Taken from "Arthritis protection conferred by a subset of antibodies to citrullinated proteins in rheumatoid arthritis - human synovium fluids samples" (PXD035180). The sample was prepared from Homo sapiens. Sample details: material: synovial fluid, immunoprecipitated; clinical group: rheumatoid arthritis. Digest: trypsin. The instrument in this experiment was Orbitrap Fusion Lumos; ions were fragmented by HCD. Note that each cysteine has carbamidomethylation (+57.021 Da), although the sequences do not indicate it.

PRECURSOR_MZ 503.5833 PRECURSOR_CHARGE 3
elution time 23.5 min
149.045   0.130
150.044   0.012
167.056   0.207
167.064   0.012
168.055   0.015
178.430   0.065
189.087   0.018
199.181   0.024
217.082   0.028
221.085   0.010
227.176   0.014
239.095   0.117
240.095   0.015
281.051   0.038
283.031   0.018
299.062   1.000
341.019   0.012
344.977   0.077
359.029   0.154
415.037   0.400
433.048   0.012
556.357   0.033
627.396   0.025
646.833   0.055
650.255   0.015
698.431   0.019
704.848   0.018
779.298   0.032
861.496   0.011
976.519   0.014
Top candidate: TDGGTTDYAAPVKGR
Confidence: 0.90
Other candidates: -
Modified residues: none | Precursor error: +0.9 ppm | Intensity explained: 8% | Backbone bonds with an ion: 6 of 14 | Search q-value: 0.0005 | Protein: Immunoglobulin heavy variable 3-15 (IGHV3-15, A0A0B4J1V0) | Location: 74-88 | Protein's organism: Homo sapiens | Stretches of unproven order: T1-D2, G3-T6, P11-R15
Labelled peaks: a2 (189.087) | b2 (217.082) | y5 (556.357) | y6 (627.396) | y13(2+) (646.833) | y7 (698.431) | y8 (861.496) | y9 (976.519)